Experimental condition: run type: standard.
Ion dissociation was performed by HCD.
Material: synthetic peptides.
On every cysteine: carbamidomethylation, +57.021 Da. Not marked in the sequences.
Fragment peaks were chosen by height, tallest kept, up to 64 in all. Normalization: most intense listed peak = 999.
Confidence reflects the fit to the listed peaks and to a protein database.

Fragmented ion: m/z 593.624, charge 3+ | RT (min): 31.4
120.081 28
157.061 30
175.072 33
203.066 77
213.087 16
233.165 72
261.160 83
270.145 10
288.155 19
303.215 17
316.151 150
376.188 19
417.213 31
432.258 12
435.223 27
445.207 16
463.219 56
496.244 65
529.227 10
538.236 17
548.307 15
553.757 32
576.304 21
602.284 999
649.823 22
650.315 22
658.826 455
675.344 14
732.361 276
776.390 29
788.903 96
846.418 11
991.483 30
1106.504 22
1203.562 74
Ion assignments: 120.081 immonium F; 175.072 a2; 203.066 b2; 213.087 internal PD; 233.165 internal LF-CO; 261.160 internal LF; 288.155 a3; 303.215 y2; 316.151 b3; 376.188 internal DLF; 432.258 y3; 435.223 a4; 445.207 b4-H2O; 463.219 b4; 496.244 y8++; 529.227 internal PDSQT; 548.307 a5; 553.757 y9++; 576.304 b5; 602.284 y10++; 649.823 y11-H2O++; 650.315 y11-NH3++; 658.826 y11++; 675.344 y5; 732.361 y12++; 776.390 y6; 788.903 y13++; 846.418 y14++; 991.483 y8; 1106.504 y9; 1203.562 y10
Assignment: SDLFLPDSQTNEERK
Posterior probability: 0.99
Modifications: none
Share of listed intensity explained: 97%
Cleavages seen: 11 of 14
Precursor neutral mass: 1777.850 Da
Order taken from the database: S8-Q9, N11-E12, R14-K15